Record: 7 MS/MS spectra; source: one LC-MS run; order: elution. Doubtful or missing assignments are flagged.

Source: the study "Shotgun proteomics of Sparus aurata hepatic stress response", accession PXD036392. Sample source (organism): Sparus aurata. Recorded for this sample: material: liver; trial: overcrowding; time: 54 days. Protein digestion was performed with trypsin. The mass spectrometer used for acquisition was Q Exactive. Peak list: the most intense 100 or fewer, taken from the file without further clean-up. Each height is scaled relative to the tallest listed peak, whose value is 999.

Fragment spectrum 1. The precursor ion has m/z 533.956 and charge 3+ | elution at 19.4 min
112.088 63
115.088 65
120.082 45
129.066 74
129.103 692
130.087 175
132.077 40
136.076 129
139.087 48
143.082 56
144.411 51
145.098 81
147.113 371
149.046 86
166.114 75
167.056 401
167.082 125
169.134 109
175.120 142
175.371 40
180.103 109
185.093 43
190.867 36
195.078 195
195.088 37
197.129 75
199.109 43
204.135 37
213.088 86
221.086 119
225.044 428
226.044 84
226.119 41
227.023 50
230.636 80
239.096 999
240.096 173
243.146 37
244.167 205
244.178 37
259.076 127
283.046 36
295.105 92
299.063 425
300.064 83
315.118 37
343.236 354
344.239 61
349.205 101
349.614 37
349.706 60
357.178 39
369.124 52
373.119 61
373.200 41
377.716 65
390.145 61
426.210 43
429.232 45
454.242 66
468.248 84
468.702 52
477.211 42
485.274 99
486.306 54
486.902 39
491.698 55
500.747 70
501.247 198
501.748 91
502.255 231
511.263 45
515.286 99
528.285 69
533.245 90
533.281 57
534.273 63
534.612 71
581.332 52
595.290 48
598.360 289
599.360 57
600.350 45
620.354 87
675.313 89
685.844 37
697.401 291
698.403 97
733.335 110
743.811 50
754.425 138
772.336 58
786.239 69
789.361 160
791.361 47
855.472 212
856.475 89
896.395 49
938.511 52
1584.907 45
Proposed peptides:
- KIENIM[Oxidation]TGPNNKPK	0.99
Protein's organism: Sparus aurata
Ion assignments:
147.113,y_1
244.167,y_2
486.306,y_4
600.350,y_5
697.401,y_6
349.205,y_6++
754.425,y_7
377.716,y_7++
855.472,y_8
485.274,b_4
598.360,b_5
373.200,b_6++
129.103,y_1-H2O
130.087,y_1-NH3
938.511,y_9-CH4SO
468.248,b_4-NH3
581.332,b_5-NH3
343.236,a_3
528.285,p-NH3+++
357.178,int. IEN
454.242,int. PNNK
344.239,a_3 isotope
349.706,y_6++ isotope
599.360,b_5 isotope
698.403,y_6 isotope
856.475,y_8 isotope

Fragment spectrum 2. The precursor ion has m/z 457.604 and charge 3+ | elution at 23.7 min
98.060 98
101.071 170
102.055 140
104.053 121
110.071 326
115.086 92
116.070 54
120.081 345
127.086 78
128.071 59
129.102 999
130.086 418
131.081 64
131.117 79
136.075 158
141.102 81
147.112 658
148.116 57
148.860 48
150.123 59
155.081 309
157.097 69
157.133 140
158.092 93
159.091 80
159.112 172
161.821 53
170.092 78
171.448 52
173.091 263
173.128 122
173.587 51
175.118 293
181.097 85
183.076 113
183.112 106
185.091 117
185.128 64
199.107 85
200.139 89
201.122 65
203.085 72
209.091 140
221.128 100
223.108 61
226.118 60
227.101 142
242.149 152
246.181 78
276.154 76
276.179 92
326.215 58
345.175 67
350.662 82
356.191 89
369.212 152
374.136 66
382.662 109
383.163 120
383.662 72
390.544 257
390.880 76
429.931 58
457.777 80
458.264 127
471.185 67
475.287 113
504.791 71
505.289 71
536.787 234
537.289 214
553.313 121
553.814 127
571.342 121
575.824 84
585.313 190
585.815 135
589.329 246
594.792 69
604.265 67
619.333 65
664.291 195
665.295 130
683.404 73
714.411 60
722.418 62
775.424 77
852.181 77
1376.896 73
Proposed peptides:
- KKEPLSVNLQSK	0.99
Protein's organism: Sparus aurata
Ion assignments:
147.112,y_1
475.287,y_4
589.329,y_5
775.424,y_7
129.102,b_2++
242.149,b_4++
683.404,b_6
130.086,y_1-NH3
345.175,y_3-NH3
173.091,y_3-NH3++
369.212,b_3-NH3
356.191,int. NLQ
101.071,imm(Q)
102.055,imm(E)
148.116,y_1 isotope

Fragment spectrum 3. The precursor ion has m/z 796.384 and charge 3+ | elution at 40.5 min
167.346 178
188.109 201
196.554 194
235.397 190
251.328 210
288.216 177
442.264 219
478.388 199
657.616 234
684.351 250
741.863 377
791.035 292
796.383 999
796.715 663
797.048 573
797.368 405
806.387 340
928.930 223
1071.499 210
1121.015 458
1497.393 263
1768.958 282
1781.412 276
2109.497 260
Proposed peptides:
- RQAQLERDELQDEMNNQAAK	0.90
Protein's organism: Sparus aurata
Ion assignments:
684.351,b_11++
741.863,b_12++
806.387,b_13++
928.930,b_15++
1121.015,b_19++
796.383,p+++
796.715,p+++ isotope
797.048,p+++ 2nd isotope

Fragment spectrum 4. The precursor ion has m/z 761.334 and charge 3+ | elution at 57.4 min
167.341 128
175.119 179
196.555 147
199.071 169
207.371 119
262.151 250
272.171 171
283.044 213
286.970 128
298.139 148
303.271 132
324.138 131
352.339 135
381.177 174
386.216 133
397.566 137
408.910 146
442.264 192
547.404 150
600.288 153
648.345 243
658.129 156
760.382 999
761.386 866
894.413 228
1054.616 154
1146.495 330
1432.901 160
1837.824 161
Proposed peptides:
- ESVTESESTSVHDMDYVNPR	0.90
Protein's organism: Sparus aurata
Ion assignments:
175.119,y_1
272.171,y_2
386.216,y_3
648.345,y_5
894.413,y_7
1146.495,y_9
199.071,b_2-H2O
298.139,b_3-H2O

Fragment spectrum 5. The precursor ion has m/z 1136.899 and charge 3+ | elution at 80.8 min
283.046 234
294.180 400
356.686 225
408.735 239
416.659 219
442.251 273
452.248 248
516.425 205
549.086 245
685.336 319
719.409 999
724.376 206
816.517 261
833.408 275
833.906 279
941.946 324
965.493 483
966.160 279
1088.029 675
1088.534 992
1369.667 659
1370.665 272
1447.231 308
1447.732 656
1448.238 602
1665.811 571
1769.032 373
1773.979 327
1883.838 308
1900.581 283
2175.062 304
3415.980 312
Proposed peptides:
- VSEEAPPVASPVAPPVSEPQAPAQSMSHIQQSR	0.60
Ion assignments:
1369.667,y_12
685.336,y_12++
1665.811,y_15
833.408,y_15++
2175.062,y_20
1088.029,y_20++
1447.231,y_28++
294.180,int. PPV
452.248,int. PPVAS
833.906,y_15++ isotope
1088.534,y_20++ isotope
1370.665,y_12 isotope
1447.732,y_28++ isotope
1448.238,y_28++ 2nd isotope

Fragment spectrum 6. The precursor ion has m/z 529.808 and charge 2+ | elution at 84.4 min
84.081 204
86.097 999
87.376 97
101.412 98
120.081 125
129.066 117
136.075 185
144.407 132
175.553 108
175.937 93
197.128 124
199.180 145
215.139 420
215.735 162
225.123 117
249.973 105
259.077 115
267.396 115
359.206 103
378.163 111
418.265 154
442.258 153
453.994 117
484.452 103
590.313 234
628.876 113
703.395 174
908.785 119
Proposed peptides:
- EILLGDLGTK	0.90
Protein's organism: Sparus aurata
Ion assignments:
418.265,y_4
590.313,y_6
703.395,y_7
225.123,b_2-H2O
215.139,a_2
84.081,imm(K-NH3)
86.097,imm(L/I)

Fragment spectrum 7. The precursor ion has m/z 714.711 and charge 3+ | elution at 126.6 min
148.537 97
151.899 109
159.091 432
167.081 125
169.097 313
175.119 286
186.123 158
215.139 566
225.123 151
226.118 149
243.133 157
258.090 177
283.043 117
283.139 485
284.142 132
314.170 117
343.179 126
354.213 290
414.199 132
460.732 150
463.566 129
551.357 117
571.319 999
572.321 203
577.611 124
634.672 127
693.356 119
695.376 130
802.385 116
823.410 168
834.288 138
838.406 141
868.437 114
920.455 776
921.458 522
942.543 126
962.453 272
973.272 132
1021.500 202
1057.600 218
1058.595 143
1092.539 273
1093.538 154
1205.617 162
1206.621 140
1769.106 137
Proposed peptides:
- ELPANVEALLATPHDPLADR	0.90
Protein's organism: Sparus aurata
Ion assignments:
175.119,y_1
571.319,y_5
823.410,y_7
920.455,y_8
460.732,y_8++
1021.500,y_9
1092.539,y_10
1205.617,y_11
695.376,y_13++
243.133,b_2
225.123,b_2-H2O
215.139,a_2
169.097,int. PA
283.139,int. PAN
314.170,int. EAL
414.199,int. ANVE
284.142,int. PAN isotope
572.321,y_5 isotope
921.458,y_8 isotope
1093.538,y_10 isotope
1206.621,y_11 isotope